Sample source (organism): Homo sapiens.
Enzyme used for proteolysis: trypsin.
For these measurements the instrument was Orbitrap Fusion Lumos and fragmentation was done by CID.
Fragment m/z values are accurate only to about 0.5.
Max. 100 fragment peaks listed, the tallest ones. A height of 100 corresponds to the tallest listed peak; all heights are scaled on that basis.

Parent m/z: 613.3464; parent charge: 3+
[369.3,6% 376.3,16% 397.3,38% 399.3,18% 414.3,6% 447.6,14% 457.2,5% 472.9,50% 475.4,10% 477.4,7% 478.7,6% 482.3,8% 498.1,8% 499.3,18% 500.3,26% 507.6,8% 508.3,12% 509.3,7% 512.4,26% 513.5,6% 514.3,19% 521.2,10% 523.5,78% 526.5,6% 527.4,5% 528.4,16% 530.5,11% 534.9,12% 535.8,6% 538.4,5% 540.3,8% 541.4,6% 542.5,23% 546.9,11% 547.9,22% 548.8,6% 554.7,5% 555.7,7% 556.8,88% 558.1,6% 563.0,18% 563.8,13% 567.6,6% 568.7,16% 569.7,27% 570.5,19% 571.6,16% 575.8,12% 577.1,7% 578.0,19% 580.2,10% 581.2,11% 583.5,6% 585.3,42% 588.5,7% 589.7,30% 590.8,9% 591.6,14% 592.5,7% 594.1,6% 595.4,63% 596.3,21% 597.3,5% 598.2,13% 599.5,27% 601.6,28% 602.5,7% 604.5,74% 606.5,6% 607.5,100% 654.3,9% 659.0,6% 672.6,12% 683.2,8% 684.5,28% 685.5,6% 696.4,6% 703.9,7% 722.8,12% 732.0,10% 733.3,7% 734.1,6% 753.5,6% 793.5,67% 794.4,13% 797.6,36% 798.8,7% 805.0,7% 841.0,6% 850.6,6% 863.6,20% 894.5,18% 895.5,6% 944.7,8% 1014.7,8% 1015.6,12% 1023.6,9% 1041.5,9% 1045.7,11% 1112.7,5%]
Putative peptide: (tmt)-DIIILFTPDFTASR
Reliability: 0.99
Theoretical neutral mass: 1837.0188 Da
Mass error: -0.8 ppm
Bonds covered: 6 of 13
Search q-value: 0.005
Protein: Transmembrane protein 131 (TMEM131, Q92545)
Residues: 1063-1076
Protein's organism: Homo sapiens
Observed mass: 1837.017 Da
Marked peaks: y5 at 581.2 | y6 at 696.4 | y7 at 793.5 | y7²⁺ at 397.3 | y8 at 894.5 | y8²⁺ at 447.6 | y9 at 1041.5 | y9²⁺ at 521.2 | y10²⁺ at 578.0 | b4 at 684.5 | b5 at 797.6 | b6 at 944.7 | b7 at 1045.7 | b7²⁺ at 523.5 | precursor-H2O³⁺ at 607.5 | b4 iso1 at 685.5 | y7 iso1 at 794.4 | b5 iso1 at 798.8 | y8 iso1 at 895.5